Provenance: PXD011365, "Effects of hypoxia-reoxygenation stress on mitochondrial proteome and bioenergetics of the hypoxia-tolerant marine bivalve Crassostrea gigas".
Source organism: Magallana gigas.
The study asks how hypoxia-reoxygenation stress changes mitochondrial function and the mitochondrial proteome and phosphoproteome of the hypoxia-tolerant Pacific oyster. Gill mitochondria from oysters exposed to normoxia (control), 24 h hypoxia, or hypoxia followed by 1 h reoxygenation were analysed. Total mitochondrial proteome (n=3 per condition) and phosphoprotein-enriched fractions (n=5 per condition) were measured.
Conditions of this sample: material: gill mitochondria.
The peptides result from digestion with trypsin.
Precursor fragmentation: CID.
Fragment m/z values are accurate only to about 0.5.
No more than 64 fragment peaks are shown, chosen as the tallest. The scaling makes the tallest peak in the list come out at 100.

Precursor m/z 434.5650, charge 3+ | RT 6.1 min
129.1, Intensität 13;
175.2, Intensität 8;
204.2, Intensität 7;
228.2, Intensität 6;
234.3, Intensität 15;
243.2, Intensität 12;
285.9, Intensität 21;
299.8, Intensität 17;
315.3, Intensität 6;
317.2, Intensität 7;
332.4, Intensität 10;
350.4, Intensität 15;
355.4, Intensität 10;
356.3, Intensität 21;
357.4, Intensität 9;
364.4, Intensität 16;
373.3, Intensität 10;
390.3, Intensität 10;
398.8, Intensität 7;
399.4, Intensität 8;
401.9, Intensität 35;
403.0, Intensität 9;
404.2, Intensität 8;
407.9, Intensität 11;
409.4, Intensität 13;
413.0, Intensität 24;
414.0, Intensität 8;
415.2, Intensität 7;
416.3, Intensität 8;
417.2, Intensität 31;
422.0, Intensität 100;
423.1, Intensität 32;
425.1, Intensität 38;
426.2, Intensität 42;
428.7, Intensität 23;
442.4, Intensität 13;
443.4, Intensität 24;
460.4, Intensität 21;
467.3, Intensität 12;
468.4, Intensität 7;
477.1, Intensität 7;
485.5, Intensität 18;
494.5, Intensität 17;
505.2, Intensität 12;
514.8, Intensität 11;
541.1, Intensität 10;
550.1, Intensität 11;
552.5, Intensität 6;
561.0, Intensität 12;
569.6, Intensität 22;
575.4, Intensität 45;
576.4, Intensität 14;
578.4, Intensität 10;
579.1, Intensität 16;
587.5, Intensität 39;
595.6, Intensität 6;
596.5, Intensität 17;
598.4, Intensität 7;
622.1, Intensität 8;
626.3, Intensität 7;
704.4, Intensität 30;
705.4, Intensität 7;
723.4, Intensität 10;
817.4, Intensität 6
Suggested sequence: RAKELEDQQGK [99%]
Modifications: none | Molecular formula: C53H92N18O20 | Calculated mass: 1300.6735 Da | Precursor error: -0.3 ppm | Backbone bonds with an ion: 9 of 10 | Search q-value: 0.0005 | Measured neutral mass: 1300.673 Da
Annotation: 204.2: y2, 332.4: y3, 460.4: y4, 575.4: y5, 704.4: y6, 817.4: y7, 409.4: y7^2+, 228.2: b2, 356.3: b3, 598.4: b5, 299.8: b5^2+, 364.4: b6^2+, 422.0: b7^2+, 550.1: b9^2+, 578.4: b10^2+, 315.3: y3-NH3, 443.4: y4-NH3, 467.3: b4-H2O, 355.4: b6-H2O^2+, 413.0: b7-H2O^2+, 243.2: b4^2+ or b6^3+, 428.7: p-H2O^3+, 576.4: y5 isotope, 705.4: y6 isotope